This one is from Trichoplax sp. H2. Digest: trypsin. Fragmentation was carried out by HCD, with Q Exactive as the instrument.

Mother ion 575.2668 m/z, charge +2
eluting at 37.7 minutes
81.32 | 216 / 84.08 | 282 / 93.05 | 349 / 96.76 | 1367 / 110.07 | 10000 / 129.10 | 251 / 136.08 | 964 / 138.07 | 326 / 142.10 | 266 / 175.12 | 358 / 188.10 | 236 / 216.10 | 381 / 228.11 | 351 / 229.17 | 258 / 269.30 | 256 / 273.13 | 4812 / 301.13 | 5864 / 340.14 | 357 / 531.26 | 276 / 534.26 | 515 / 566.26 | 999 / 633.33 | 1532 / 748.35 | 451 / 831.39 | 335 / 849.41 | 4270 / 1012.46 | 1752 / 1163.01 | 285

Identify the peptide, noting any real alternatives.
HYTDVSNASR, 99%

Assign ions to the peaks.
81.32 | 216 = ? / 84.08 | 282 = ? / 93.05 | 349 = ? / 96.76 | 1367 = ? / 110.07 | 10000 = imm(H) / 129.10 | 251 = ? / 136.08 | 964 = imm(Y) / 138.07 | 326 = ? / 142.10 | 266 = ? / 175.12 | 358 = y(1) / 188.10 | 236 = ? / 216.10 | 381 = ? / 228.11 | 351 = ? / 229.17 | 258 = ? / 269.30 | 256 = ? / 273.13 | 4812 = a(2) / 301.13 | 5864 = b(2) / 340.14 | 357 = ? / 531.26 | 276 = ? / 534.26 | 515 = y(5) / 566.26 | 999 = precursor-H2O++ / 633.33 | 1532 = y(6) / 748.35 | 451 = y(7) / 831.39 | 335 = y(8)-H2O / 849.41 | 4270 = y(8) / 1012.46 | 1752 = y(9) / 1163.01 | 285 = ?